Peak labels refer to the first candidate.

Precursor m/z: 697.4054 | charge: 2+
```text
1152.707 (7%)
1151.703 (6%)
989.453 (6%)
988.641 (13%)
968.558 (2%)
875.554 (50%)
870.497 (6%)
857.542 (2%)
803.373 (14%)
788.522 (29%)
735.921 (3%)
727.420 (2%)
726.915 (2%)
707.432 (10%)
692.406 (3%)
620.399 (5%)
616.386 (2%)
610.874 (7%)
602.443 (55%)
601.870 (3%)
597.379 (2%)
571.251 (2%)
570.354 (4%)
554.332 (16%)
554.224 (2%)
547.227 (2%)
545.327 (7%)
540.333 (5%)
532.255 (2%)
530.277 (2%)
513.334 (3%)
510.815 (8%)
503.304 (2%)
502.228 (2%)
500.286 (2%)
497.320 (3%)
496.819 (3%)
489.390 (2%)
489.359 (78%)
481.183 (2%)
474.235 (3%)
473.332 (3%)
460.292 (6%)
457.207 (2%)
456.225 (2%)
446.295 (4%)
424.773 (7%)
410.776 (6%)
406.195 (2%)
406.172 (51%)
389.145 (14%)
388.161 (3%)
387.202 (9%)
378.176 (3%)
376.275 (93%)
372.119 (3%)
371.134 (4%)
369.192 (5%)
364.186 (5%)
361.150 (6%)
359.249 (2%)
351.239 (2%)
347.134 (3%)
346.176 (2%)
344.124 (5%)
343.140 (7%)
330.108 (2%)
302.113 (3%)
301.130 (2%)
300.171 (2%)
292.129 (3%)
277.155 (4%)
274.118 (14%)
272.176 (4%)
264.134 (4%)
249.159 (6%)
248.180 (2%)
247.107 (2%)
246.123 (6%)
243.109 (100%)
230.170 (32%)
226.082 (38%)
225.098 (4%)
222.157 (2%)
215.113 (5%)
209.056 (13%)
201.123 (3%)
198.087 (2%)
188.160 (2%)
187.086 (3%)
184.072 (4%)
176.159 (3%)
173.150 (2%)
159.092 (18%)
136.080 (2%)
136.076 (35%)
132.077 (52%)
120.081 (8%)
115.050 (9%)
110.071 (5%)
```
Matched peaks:
136.076  imm. Y
159.092  imm. W
201.123  internal LS
215.113  a2
225.098  b2-H2O
226.082  b2-NH3
230.170  intact tag
243.109  b2
246.123  internal SW-CO
249.159  internal YL-CO
264.134  internal QY-CO
272.176  internal WL-CO
274.118  internal SW
277.155  internal YL
292.129  internal QY
300.171  internal WL
346.176  internal YLS-H2O
359.249  y1-NH3
364.186  internal YLS
369.192  internal LSW-H2O
376.275  y1
378.176  a3
387.202  internal LSW
388.161  b3-H2O
389.145  b3-NH3
406.172  b3
489.359  y2
500.286  internal LSWL
502.228  b4-NH3
602.443  y3
788.522  y4
857.542  y5-H2O
875.554  y5
988.641  y6
1151.703  y7
1152.707  y7 M+1
Matches:
#1 NQYLSWLIK(tmt): 99%
Modifications: a TMT 6/10/11-plex tag on K9; Cleavages seen: 7 of 8; Protein's organism: Mus musculus

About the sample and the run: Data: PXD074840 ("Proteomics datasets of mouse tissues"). The origin of the sample is Mus musculus. Conditions of this sample: strain: C57BL/6N; sex: male and female mixed in TMT set. Enzyme used for proteolysis: trypsin. Peptides were fragmented with HCD and the spectra were recorded on Orbitrap Exploris 240.